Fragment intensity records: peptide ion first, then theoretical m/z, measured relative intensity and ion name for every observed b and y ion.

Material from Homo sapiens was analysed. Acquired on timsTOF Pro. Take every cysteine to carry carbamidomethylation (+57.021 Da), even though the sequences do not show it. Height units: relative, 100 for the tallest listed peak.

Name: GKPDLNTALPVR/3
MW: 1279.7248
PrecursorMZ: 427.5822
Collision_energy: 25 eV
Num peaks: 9
371.240 100 y3+
398.203 40 b4+
484.324 71 y4+
511.287 46 b5+
555.361 67 y5+
625.330 53 b6+
656.409 48 y6+
726.378 39 b7+
797.415 46 b8+

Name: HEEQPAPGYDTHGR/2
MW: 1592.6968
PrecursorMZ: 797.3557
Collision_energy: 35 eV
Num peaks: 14
267.109 96 b2+
396.151 70 b3+
470.247 50 y4+
524.210 59 b4+
585.274 75 y5+
692.300 45 b6+
748.337 80 y6+
789.353 59 b7+
805.359 43 y7+
902.411 72 y8+
1070.501 100 y10+
1198.560 23 y11+
1327.603 43 y12+
1456.645 32 y13+

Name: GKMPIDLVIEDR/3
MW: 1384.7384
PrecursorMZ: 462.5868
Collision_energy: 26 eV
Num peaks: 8
317.164 100 b3+
419.188 49 y3+
427.744 89 b8++
527.301 59 b5+
532.273 80 y4+
631.341 84 y5+
642.328 62 b6+
755.412 66 b7+

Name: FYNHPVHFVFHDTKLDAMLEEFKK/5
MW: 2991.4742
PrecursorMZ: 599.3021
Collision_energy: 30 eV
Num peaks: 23
275.208 84 y2+
276.163 57 y4++
330.150 80 b5++
379.685 7 b6++
422.276 50 y3+
448.214 50 b7++
498.265 53 y8++
551.319 58 y4+
562.241 55 b4+
571.283 54 b9++
659.294 64 b5+
680.361 55 y5+
713.346 57 b11++
758.362 18 b6+
770.860 100 b12++
793.445 49 y6+
895.421 28 b7+
924.486 16 y7+
926.469 35 y15++
999.487 65 b16++
1042.489 50 b8+
1110.550 40 y9+
1223.634 43 y10+

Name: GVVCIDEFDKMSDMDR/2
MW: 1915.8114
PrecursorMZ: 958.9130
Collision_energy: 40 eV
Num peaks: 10
416.196 34 b4+
421.186 40 y3+
529.280 32 b5+
536.213 44 y4+
623.245 100 y5+
754.286 14 y6+
882.381 26 y7+
997.408 38 y8+
1381.613 6 b12+
1388.546 33 y11+

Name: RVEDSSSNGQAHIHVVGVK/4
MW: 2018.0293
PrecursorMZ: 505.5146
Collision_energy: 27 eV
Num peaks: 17
256.177 30 b2+
385.219 28 b3+
402.271 12 y4+
480.293 12 y9++
500.246 100 b4+
501.340 24 y5+
572.833 51 y11++
587.278 26 b5+
629.854 24 y12++
638.398 23 y6+
673.370 29 y13++
674.310 54 b6+
691.326 7 b13++
751.482 22 y7+
761.342 18 b7+
809.390 26 b15++
888.541 16 y8+

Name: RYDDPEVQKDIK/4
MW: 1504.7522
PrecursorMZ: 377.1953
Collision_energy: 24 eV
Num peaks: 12
260.197 11 y2+
320.172 74 b2+
324.143 78 b5++
365.727 86 y6++
375.224 67 y3+
435.199 29 b3+
478.774 100 y8++
503.319 42 y4+
536.288 59 y9++
550.226 30 b4+
647.278 72 b5+
730.446 47 y6+

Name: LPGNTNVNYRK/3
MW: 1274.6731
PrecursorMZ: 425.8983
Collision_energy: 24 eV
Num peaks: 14
340.198 82 y5++
397.219 60 y6++
466.277 100 y3+
483.256 49 b5+
504.765 51 y8++
533.275 79 y9++
580.320 61 y4+
581.802 73 y10++
597.299 69 b6+
679.389 39 y5+
793.432 42 y6+
894.479 21 y7+
1008.522 45 y8+
1065.544 27 y9+

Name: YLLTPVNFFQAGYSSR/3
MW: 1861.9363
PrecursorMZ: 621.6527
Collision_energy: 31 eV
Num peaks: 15
277.155 48 b2+
349.183 33 y3+
390.239 28 b3+
491.286 28 b4+
512.246 39 y4+
569.268 59 y5+
588.339 35 b5+
640.305 100 y6+
686.836 37 y12++
687.408 22 b6+
768.363 27 y7+
801.451 40 b7+
915.432 37 y8+
948.519 18 b8+
1176.543 23 y10+

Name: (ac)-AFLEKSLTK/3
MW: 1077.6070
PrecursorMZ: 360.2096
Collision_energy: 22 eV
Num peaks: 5
248.160 58 y2+
361.245 57 y3+
448.277 71 y4+
483.287 100 y8++
631.345 43 b5+

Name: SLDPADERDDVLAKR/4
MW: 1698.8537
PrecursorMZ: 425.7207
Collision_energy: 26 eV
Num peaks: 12
293.705 89 y5++
316.150 32 b3+
374.251 87 y3+
486.783 60 y8++
487.335 94 y4+
551.304 41 y9++
586.404 41 y5+
608.818 87 y10++
644.336 100 y11++
692.863 41 y12++
701.430 41 y6+
816.457 41 y7+

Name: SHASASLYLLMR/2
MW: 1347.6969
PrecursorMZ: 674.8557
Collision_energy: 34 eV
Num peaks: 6
225.098 100 b2+
296.135 64 b3+
695.391 39 y5+
808.475 36 y6+
1053.576 14 y9+
1124.613 37 y10+

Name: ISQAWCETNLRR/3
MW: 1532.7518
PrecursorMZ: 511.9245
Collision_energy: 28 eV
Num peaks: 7
394.722 86 y6++
474.738 58 y7++
558.347 32 y4+
567.777 81 y8++
603.296 55 y9++
667.325 100 y10++
710.841 23 y11++

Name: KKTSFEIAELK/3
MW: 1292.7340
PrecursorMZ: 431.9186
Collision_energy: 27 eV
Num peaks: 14
260.197 56 y2+
287.184 62 y5++
358.245 51 b3+
361.198 100 b6++
389.239 36 y3+
445.277 33 b4+
460.277 59 y4+
573.361 68 y5+
574.322 19 b10++
592.345 32 b5+
702.403 82 y6+
721.388 49 b6+
834.472 40 b7+
905.509 28 b8+